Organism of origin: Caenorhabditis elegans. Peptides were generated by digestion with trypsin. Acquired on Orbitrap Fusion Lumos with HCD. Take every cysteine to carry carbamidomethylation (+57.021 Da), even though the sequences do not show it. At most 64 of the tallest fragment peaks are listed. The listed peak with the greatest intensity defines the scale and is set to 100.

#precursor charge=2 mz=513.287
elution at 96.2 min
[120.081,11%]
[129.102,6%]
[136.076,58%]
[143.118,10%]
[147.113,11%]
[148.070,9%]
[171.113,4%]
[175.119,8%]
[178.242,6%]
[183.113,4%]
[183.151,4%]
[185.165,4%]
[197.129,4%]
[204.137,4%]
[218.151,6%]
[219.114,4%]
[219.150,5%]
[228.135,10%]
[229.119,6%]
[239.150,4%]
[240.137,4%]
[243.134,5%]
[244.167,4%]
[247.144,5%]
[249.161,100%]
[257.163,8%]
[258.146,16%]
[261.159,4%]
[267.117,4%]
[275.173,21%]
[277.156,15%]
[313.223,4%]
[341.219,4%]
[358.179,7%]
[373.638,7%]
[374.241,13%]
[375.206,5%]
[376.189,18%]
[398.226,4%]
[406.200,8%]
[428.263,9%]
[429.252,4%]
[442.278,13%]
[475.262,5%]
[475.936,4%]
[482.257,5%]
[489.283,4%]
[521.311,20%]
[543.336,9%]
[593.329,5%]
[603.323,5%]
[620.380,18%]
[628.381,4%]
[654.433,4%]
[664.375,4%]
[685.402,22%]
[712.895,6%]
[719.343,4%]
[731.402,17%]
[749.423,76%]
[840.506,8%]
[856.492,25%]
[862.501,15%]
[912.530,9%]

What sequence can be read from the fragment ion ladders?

The precursor, m/z 513.287 with charge state 2+, has neutral mass 1024.559 Da.

y ladder, starting at 19.018 for water plus a proton, read from the C-terminus:
y1 147.113: +128.095 = K
y2 275.173: +128.060 = Q
y3 374.241: +99.068 = V
y4 521.311: +147.070 = F
y5 620.380: +99.069 = V
y6 749.423: +129.043 = E
y7 862.501: +113.078 = L/I
Delta (MH+ - last y): 163.07 = Y

b series, reading in from the N-terminus, initial value a proton (1.007):
b2 277.156: +276.149 = a gap that may be L/I + Y (this step gives no order)
b3 406.200: +129.044 = E

YIEVFVQK, calculated mass 1024.559 Da, is the peptide that was matched. Telling L from I takes more than these masses.

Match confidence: 0.99
Peak assignments: 120.08 is immonium F | 129.10 is y1-H2O | 136.08 is immonium Y | 147.11 is y1 | 219.15 is internal-VF-CO | 228.14 is internal-VQ | 229.12 is internal-EV | 243.13 is internal-IE | 247.14 is internal-VF | 249.16 is a2 | 257.16 is y2-H2O | 258.15 is y2-NH3 | 261.16 is y4++ | 275.17 is y2 | 277.16 is b2 | 358.18 is internal-EVF-H2O | 374.24 is y3 | 375.21 is internal-FVQ | 376.19 is internal-EVF | 406.20 is b3 | 521.31 is y4 | 620.38 is y5 | 749.42 is y6 | 862.50 is y7